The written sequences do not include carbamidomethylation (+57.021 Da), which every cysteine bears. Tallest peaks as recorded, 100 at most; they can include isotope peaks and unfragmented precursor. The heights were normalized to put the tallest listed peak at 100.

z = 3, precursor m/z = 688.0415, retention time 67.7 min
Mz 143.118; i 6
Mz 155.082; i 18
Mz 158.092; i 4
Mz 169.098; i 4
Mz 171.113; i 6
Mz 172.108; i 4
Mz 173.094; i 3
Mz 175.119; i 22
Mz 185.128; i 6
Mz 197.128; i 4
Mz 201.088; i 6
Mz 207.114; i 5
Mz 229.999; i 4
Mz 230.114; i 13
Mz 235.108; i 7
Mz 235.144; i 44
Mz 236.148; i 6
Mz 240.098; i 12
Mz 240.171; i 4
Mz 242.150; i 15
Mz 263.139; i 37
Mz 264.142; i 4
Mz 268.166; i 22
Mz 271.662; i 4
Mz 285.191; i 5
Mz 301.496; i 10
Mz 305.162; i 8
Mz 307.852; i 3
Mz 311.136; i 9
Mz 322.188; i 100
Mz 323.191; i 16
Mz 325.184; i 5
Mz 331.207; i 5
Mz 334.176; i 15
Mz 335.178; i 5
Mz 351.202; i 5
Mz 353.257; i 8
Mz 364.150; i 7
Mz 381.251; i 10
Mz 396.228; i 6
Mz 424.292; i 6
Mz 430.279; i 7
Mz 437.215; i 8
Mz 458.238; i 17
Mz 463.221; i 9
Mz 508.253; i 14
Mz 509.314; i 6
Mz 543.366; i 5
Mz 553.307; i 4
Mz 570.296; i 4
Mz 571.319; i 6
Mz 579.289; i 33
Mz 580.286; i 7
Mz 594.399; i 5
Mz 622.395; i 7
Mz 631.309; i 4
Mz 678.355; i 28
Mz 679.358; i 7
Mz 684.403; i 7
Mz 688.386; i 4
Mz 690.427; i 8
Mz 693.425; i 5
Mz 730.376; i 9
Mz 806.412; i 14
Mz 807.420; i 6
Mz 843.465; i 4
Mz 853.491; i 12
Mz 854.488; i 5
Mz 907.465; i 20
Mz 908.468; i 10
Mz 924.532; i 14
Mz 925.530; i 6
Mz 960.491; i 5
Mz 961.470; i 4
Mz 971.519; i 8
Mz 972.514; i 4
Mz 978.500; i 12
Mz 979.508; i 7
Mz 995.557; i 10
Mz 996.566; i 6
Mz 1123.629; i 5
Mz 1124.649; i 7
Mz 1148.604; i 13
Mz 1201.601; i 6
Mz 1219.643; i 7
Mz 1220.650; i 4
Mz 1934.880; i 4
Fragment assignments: 158.092 (y1-NH3) | 175.119 (y1) | 230.114 (a2) | 240.098 (b2-H2O) | 311.136 (b3-H2O) | 331.207 (y3) | 430.279 (y4) | 543.366 (y5) | 570.296 (b6) | 690.427 (y6) | 853.491 (y7) | 854.488 (y7 M+1) | 924.532 (y8) | 925.530 (y8 M+1) | 995.557 (y9) | 996.566 (y9 M+1) | 1123.629 (y10)
Best match: EQAAGLNAALQAAYFIVGVR (prob. 0.99)
Modifications: none
Elemental formula: C93H148N26O27
Precursor mass error: +0.9 ppm
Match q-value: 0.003
From protein: Malonic semialdehyde reductase (OGH68_23685, A0ABY6IAY8)
Protein positions: 119-138
Taxon: Streptomyces peucetius
Measured neutral mass: 2061.103 Da
Residues the ladder does not order: E1-L6, N7-L10, G18-V19

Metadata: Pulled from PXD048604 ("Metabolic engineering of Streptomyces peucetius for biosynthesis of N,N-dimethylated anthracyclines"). Sampled organism(s): Streptomyces peucetius subsp. caesius. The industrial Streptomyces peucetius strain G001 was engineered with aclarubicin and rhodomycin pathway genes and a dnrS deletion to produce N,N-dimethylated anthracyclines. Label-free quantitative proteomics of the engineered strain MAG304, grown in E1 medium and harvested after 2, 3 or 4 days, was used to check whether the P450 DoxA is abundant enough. Digestion protease: trypsin. Instrument and fragmentation method: Q Exactive HF, HCD.